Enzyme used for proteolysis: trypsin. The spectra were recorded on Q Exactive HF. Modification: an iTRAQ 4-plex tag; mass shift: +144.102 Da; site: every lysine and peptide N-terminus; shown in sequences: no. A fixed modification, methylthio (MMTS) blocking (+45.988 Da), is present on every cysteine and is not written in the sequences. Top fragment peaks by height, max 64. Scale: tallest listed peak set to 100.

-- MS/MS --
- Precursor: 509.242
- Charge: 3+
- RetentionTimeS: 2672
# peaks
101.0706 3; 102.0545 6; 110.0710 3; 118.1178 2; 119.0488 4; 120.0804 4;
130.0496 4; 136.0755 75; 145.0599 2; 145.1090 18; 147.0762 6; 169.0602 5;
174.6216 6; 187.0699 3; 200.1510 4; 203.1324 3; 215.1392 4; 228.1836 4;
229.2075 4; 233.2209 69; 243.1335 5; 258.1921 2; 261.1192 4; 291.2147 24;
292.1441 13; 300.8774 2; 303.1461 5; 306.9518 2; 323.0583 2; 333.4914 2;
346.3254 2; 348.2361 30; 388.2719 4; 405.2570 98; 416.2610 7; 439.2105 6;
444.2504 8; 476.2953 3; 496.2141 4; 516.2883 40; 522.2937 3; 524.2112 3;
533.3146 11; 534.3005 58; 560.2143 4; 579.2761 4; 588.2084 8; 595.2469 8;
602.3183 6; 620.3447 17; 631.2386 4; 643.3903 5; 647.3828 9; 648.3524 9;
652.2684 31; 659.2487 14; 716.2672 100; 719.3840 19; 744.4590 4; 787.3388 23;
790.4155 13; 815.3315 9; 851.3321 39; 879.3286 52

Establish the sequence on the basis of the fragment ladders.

Precursor (3+) at m/z 509.242: neutral mass 1524.704 Da.

y ladder from the C-terminus, baseline water + proton = 19.018:
y1 291.2147: +272.1969 = K(+144.10)
y2 348.2361: +57.0214 = G
y3 405.2570: +57.0209 = G
y4 534.3005: +129.0435 = E
y5 647.3828: +113.0823 = L/I
MH+ - last y ion: 878.33 = an open gap

Reading from the N-terminal end, the b series starts at a proton (1.007):
b1 292.1441: +291.1368 = M(+15.99) with the terminal +144.10
b2 439.2105: +147.0664 = F
b3 588.2084: +148.9979 = C(+45.99)
b4 659.2487: +71.0403 = A
b5 716.2672: +57.0185 = G
b6 879.3286: +163.0614 = Y

M(ox)FCAGYLEGGK, calculated mass 1524.702 Da, is the peptide that was matched. The mass differences alone cannot distinguish L from I.

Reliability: 0.99
Peak annotations: immonium E = 102.0545; immonium F = 120.0804; immonium Y = 136.0755; intact tag = 145.1090; internal EG-18 = 169.0602; y2^2 = 174.6216; internal EG = 187.0699; y3^2 = 203.1324; internal LE-28 = 215.1392; internal LE = 243.1335; y1 = 291.2147; b1 = 292.1441; y2 = 348.2361; y3 = 405.2570; b2 = 439.2105; y4-18 = 516.2883; b3-64 = 524.2112; y4 = 534.3005; a3 = 560.2143; b3 = 588.2084; b4-64 = 595.2469; y5 = 647.3828; b5-64 = 652.2684; b4 = 659.2487; b5 = 716.2672; b6-64 = 815.3315; a6 = 851.3321; b6 = 879.3286